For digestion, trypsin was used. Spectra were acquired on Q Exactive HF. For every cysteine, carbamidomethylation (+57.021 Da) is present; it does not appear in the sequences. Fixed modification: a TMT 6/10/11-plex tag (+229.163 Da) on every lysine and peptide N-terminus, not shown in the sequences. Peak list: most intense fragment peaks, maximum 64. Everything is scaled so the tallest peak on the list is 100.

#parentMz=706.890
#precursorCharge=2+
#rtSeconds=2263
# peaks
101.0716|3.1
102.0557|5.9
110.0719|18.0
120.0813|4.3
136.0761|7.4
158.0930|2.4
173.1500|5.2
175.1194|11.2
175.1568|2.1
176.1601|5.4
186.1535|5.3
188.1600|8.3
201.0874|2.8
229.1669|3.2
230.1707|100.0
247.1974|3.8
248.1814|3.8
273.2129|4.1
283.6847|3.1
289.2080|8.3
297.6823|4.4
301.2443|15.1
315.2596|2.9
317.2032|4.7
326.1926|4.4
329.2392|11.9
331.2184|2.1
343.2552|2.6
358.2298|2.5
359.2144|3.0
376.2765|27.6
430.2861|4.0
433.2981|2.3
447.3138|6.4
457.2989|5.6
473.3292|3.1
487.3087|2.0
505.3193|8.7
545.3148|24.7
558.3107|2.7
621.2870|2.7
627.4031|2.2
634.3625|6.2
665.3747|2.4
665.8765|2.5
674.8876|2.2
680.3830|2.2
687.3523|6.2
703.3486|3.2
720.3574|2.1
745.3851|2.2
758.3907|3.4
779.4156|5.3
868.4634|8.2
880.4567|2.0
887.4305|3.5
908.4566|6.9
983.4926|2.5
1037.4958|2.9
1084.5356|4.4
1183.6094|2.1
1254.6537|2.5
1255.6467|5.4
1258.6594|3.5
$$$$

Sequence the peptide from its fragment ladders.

For the precursor at m/z 706.890 in charge state 2+, the neutral mass is 1411.765 Da.

Take water plus a proton (19.018) as the start and read the y series from the C-terminus:
y1 376.2765: +357.2587 = K(+229.16)
y2 505.3193: +129.0428 = E
y3 634.3625: +129.0432 = E
y5 868.4634: +234.1009 = a gap, perhaps A + Y, or F + S, or H + P
y6 983.4926: +115.0292 = D
y7 1084.5356: +101.0430 = T
Step from the final y ion to the whole peptide (MH+): 328.24 = V with the terminal +229.16

b ladder, starting at 1.007 for a proton, read from the N-terminus:
b1 329.2392: +328.2319 = V with the terminal +229.16
b2 430.2861: +101.0469 = T
b3 545.3148: +115.0287 = D
b5 779.4156: +234.1008 = a gap, perhaps A + Y, or F + S, or H + P
b6 908.4566: +129.0410 = E
b7 1037.4958: +129.0392 = E
Step from the last b ion to MH+ less water: 357.27 = K(+229.16)

Partial sequence: VTD[234.1008]EEK.

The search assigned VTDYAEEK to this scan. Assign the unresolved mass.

234.1008: YA, 234.100 by calculation
The peptide's calculated mass is 1411.760 Da.

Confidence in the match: 99%
Ion assignments: imm. E 102.0557; imm. Y 136.0761; whole tag 230.1707; a1 301.2443; b1 329.2392; y1 376.2765; b2 430.2861; y2-H2O 487.3087; y2 505.3193; b3 545.3148; y3 634.3625; b5 779.4156; y5 868.4634; b6 908.4566; y6 983.4926; b7 1037.4958; y7 1084.5356
Another precursor seems to contribute: QAEEAEEQSNVNLAK [z=3] - y2 447.3138; b3 558.3107; b4 687.3523; b5 758.3907; b6 887.4305